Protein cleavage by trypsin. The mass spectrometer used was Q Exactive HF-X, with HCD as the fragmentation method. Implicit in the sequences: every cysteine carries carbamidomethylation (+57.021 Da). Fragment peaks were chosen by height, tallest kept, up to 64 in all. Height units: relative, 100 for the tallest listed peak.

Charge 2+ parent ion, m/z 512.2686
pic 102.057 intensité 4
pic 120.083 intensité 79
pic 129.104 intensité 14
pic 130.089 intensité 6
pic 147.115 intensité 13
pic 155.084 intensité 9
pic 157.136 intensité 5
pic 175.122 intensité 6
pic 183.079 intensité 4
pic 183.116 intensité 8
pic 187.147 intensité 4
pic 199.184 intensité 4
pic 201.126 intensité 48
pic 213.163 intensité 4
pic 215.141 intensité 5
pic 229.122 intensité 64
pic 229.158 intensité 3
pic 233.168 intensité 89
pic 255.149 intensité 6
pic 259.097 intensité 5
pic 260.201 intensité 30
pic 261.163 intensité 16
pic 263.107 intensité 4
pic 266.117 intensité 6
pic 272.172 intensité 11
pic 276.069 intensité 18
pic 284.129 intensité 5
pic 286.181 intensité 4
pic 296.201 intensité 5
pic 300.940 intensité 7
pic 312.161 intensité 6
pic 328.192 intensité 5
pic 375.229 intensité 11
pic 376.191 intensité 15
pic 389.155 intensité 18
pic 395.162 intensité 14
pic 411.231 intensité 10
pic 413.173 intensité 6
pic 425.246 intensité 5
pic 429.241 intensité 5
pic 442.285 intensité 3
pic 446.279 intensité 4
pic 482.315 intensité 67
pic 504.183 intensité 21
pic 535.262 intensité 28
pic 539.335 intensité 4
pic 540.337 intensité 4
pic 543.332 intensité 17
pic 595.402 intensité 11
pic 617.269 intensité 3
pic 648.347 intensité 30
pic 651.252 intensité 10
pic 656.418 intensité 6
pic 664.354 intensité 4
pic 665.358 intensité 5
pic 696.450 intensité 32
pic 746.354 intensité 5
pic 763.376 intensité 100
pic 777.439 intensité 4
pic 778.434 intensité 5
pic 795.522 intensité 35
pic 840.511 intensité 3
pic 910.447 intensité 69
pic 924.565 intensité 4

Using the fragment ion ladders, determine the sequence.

The 2+ precursor ion, m/z 512.2686, has neutral mass 1022.523 Da.

For the y series, read from the C-terminus and start from water plus a proton (19.018):
y1 147.115: +128.097 = K
y2 260.201: +113.086 = L/I
y3 375.229: +115.028 = D
y4 535.262: +160.033 = C(+57.02)
y5 648.347: +113.085 = L/I
y6 763.376: +115.029 = D
y7 910.447: +147.071 = F
Going from the last y ion to the whole peptide (MH+): 113.08 = L/I

In the b series, reading runs from the N-terminus and begins at a proton (1.007):
b2 261.163: +260.156 = tentatively F + L/I, order unknown
b3 376.191: +115.028 = D

Record: peptide IFDICDLK, matched; mass 1022.511 Da, calculated. The mass differences alone cannot distinguish L from I.

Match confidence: firm
Assignments: 120.083 [imm F], 129.104 [y1-H2O], 130.089 [y1-NH3], 147.115 [y1], 201.126 [int. DI-CO], 229.122 [int. DI], 233.168 [a2], 260.201 [y2], 261.163 [b2], 263.107 [int. FD], 276.069 [int. CD], 375.229 [y3], 376.191 [b3], 389.155 [int. DIC], 504.183 [int. DICD], 535.262 [y4], 648.347 [y5], 746.354 [y6-NH3], 763.376 [y6], 910.447 [y7]
Another precursor seems to contribute: THPLTNLVLPGITR (3+), giving 175.122 [y1], 446.279 [y4], 543.332 [y5], 656.418 [y6], 664.354 [b6], 777.439 [b7]